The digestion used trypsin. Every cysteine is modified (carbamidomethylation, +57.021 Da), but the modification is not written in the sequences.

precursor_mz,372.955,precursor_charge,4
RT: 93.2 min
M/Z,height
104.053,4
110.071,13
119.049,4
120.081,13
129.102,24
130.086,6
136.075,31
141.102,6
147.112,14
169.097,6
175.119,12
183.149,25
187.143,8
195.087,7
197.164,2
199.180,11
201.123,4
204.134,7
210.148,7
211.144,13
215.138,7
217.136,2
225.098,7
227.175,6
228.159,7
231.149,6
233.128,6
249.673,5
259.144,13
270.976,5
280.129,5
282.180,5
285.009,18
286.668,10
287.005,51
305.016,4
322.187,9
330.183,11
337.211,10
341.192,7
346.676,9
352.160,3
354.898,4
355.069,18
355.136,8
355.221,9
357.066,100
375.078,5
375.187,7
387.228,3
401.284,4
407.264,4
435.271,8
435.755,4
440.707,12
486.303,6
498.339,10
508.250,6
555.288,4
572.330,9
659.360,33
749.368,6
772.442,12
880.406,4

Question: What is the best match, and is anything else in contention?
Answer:
  APIITIMGHVDHGK | near certain, 99%

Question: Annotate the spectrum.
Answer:
- 147.11: y_1
- 204.13: y_2
- 341.19: y_3
- 555.29: y_5
- 346.68: y_6++
- 749.37: y_7
- 375.19: y_7++
- 880.41: y_8
- 440.71: y_8++
- 169.10: b_2
- 282.18: b_3
- 129.10: y_1-H2O
- 130.09: y_1-NH3
- 141.10: a_2
- 104.05: Imm-M
- 110.07: Imm-H

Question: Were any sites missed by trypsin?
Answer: Count: 0.

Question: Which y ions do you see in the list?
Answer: y1, y2, y3, y5, y6, y7 and y8.